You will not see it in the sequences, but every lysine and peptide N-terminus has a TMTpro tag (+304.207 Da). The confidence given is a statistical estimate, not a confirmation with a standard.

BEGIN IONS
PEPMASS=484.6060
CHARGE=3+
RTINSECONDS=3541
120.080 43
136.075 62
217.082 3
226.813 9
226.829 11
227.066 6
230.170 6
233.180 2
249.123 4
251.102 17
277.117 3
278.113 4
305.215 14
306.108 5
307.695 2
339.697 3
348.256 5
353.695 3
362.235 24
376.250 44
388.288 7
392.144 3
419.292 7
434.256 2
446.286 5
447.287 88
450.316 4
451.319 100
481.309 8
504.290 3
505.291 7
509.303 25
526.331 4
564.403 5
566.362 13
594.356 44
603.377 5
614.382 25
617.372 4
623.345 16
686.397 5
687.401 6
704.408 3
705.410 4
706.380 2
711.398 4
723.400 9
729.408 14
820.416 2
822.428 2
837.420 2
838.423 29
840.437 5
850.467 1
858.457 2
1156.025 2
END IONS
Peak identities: 451.319 is y1, 614.382 is y2, 307.695 is y2++, 729.408 is y3, 858.457 is y4, 376.250 is b1, 447.287 is b2, 594.356 is b3, 723.400 is b4, 838.423 is b5, 711.398 is y3-H2O, 840.437 is y4-H2O, 820.416 is b5-H2O, 348.256 is a1, 419.292 is a2, 566.362 is a3, 249.123 is internal-FE-CO, 277.117 is internal-FE, 392.144 is internal-FED, 120.080 is immonium F, 136.075 is immonium Y, 305.215 is intact tag
Plausible peptides:
1) AAFEDYK (0.99)
Modifications: only the fixed ones
Precursor mass error: +0.6 ppm
Backbone bonds with an ion: 6 of 6
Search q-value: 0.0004
Measured neutral mass: 1450.796 Da

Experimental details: Taxon: Bdellovibrio bacteriovorus HD100. Recorded for this sample: strain: HD100 and K-12 MG1655; material: cell pellet; genotype: wild type; medium: Ca/HEPES buffer. Protein cleavage by trypsin. The instrument in this experiment was Orbitrap Fusion Lumos.